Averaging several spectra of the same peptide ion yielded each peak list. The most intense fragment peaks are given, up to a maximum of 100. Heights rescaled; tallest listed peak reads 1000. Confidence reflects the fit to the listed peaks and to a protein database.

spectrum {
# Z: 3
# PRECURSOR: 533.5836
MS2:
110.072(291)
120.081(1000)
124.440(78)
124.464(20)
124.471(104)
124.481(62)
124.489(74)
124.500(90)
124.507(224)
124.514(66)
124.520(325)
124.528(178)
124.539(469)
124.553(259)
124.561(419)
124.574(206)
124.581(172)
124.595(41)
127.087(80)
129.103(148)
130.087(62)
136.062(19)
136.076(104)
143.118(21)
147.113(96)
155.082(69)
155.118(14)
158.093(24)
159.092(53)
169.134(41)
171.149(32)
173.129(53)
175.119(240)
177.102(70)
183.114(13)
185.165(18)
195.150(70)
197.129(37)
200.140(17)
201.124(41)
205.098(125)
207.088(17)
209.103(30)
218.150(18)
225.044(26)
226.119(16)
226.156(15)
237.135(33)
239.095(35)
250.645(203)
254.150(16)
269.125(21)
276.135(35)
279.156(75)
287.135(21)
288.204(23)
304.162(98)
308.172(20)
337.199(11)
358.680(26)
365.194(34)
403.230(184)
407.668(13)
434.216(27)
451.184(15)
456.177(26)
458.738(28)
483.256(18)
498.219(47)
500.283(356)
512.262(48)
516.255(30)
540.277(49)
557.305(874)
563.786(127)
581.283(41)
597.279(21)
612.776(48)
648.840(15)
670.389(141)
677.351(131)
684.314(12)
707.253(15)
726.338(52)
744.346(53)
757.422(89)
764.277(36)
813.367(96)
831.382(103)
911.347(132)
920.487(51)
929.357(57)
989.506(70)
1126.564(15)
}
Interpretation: FGAVHS(ph)YSIGPVER [99%]
PTMs: phosphorylation on S6 | Calculated monoisotopic mass: 1597.7290 Da | Explained intensity: 58% | Cleavages seen: 13 of 13 | Protein match: Uncharacterized HTH-type transcriptional regulator YciT (yciT, P76034) | Protein's organism: Escherichia coli
Peak annotations: 110.07 H immonium, 120.08 F immonium, 127.09 int GP-CO, 136.08 Y immonium, 155.08 int GP, 158.09 y1-NH3, 169.13 int PV-CO, 173.13 int SI-CO, 175.12 y1, 177.10 a2, 183.11 int SI-H2O, 197.13 int PV, 201.12 int SI, 205.10 b2, 237.14 int VH, 250.65 y4^2+, 254.15 int GPV, 276.14 b3, 279.16 y5^2+, 287.14 y2-NH3, 304.16 y2, 308.17 int AVH, 365.19 int GAVH, 403.23 y3, 456.18 b8-H2O^2+, 483.26 y4-NH3, 500.28 y4, 512.26 b5, 540.28 y5-NH3, 557.31 y5, 563.79 y10-H3PO4^2+, 581.28 b6-H3PO4, 612.78 y10^2+, 648.84 y12-H3PO4^2+, 670.39 y6, 677.35 y13-H3PO4^2+, 726.34 y13^2+, 744.35 b7-H3PO4, 757.42 y7, 831.38 b8-H3PO4, 911.35 b8-H2O, 920.49 y8, 929.36 b8, 989.51 y9-H3PO4, 1126.56 y10-H3PO4

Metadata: Taxonomy: Escherichia coli. Fragmented by HCD.